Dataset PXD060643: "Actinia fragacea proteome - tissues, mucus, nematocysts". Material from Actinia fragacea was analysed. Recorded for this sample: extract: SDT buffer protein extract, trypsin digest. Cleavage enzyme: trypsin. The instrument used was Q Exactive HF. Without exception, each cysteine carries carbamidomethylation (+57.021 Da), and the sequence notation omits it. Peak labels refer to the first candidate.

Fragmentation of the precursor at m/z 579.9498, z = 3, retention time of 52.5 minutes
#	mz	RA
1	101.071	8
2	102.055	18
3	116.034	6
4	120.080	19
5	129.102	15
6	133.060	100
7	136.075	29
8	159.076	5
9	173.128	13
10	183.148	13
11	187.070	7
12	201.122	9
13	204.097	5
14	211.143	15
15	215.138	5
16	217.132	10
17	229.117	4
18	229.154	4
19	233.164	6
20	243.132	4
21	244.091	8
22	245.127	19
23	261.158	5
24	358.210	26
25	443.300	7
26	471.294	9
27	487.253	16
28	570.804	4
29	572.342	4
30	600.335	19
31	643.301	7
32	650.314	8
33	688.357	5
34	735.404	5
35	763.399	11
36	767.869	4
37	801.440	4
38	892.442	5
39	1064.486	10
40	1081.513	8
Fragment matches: y1 (133.060), imm Y (136.075), b3 (358.210), b5 (600.335), internal PF (245.127), imm F (120.080), imm E (102.055), internal PFIE (487.253), b2 (211.143), a2 (183.148), b6 (763.399), internal PF-CO (217.132), b9 (1064.486), b4 (471.294), imm Q (101.071), internal PFIEY (650.314), internal QD (244.091), y2-NH3 (187.070), a4 (443.300), internal FI-CO (233.164), y1-NH3 (116.034), a6 (735.404), y2 (204.097), internal IE-CO (215.138), b7 (892.442), internal FI (261.158), b13(2+) (767.869), a5 (572.342), internal IE (243.132)
Top hit: LPFIEYEGDKVQDAN
Estimated probability: 99%
Could also be: nothing close
Mass error: +1.1 ppm
Matched intensity: 83%
Cleavages seen: 9 of 14
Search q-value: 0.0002
Measured neutral mass: 1736.828 Da
Order taken from the database: L1-P2, G8-D9, K10-D13